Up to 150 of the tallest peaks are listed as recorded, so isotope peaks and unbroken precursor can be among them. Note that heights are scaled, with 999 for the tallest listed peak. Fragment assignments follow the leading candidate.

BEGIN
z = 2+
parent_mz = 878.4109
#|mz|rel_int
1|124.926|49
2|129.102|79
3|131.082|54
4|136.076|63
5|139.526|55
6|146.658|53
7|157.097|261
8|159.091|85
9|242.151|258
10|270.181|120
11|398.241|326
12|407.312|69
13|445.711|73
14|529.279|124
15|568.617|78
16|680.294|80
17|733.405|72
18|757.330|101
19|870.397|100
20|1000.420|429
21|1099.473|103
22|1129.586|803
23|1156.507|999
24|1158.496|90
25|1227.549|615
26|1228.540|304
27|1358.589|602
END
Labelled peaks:
y10 1156.507
y11 1227.549
y12 1358.589
y8 1000.420
b3 398.241
b1 157.097
internal LQ 242.151
b4 529.279
b2 270.181
y9 1099.473
y6 757.330
a1 129.102
imm(Y) 136.076
ID: [Carbamyl]-LLQMAGVQDC[Carbamidomethyl]YTSAR, probability 90%
Modifications: carbamylation on the N-terminus and carbamidomethylation on C10
Chemical formula: C72H118N22O25S2
Mass error: -0.4 ppm
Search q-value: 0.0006
Measured neutral mass: 1754.807 Da

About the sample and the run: Species in the dataset: Spodoptera frugiperda and Trichoplusia ni. The sample: strain: High Five; material: cells; extract: tryptic peptides, high pH reversed-phase prefractionated; method: MaxQuant Andromeda peak list, HCD FTMS. For digestion, trypsin was used. The peak lists were processed by MaxQuant, which moves fragments of known charge to their 1+ m/z.